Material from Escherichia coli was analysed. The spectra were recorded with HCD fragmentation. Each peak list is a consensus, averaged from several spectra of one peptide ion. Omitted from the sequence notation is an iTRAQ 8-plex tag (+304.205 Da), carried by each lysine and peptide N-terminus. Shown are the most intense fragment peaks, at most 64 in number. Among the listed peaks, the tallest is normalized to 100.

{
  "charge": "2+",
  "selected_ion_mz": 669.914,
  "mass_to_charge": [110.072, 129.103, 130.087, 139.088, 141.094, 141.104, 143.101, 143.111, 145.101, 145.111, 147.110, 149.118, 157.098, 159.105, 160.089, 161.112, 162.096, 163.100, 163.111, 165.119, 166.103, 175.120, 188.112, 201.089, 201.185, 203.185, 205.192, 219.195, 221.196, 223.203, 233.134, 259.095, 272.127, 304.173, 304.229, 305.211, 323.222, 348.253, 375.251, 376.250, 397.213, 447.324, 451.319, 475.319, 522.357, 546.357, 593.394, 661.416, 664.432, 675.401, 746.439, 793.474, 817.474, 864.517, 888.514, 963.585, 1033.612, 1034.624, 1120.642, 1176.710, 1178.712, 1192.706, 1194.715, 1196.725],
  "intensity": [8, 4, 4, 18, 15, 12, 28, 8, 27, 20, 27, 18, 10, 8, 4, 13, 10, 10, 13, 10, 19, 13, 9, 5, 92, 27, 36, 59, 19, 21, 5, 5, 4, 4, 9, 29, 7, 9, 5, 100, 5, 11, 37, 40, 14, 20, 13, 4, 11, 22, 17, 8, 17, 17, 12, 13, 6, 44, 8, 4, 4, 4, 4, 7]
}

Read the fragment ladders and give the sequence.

The precursor is at m/z 669.914, its charge is 2+, and its neutral mass is 1337.813 Da.

We read the y series from the C-terminus, starting from water plus a proton (19.018):
y1 451.319: +432.301 = K(+304.21)
y2 522.357: +71.038 = A
y3 593.394: +71.037 = A
y4 664.432: +71.038 = A
y5 793.474: +129.042 = E
y6 864.517: +71.043 = A
y7 963.585: +99.068 = V
Intact peptide (MH+) less the final y ion: 375.24 = A with the terminal +304.21

b series read N-terminus first; origin at a proton (1.007):
b1 376.250: +375.243 = A with the terminal +304.21
b2 475.319: +99.069 = V
b3 546.357: +71.038 = A
b4 675.401: +129.044 = E
b5 746.439: +71.038 = A
b6 817.474: +71.035 = A
b7 888.514: +71.040 = A
Spacing between the final b ion and MH+ minus water: 432.30 = K(+304.21)

The matched sequence, AVAEAAAK, has a theoretical mass of 1337.813 Da.

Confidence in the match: very strong, 99%
Fragment annotation:
* 376.250 = b1+
* 475.319 = b2+
* 451.319 = y1+
* 305.211 = tag ion
* 675.401 = b4+
* 546.357 = b3+
* 817.474 = b6+
* 746.439 = b5+
* 864.517 = y6+
* 522.357 = y2+
* 963.585 = y7+
* 593.394 = y3+
* 888.514 = b7+
* 664.432 = y4+
* 447.324 = a2+
* 348.253 = a1+
* 793.474 = y5+
* 272.127 = int AEA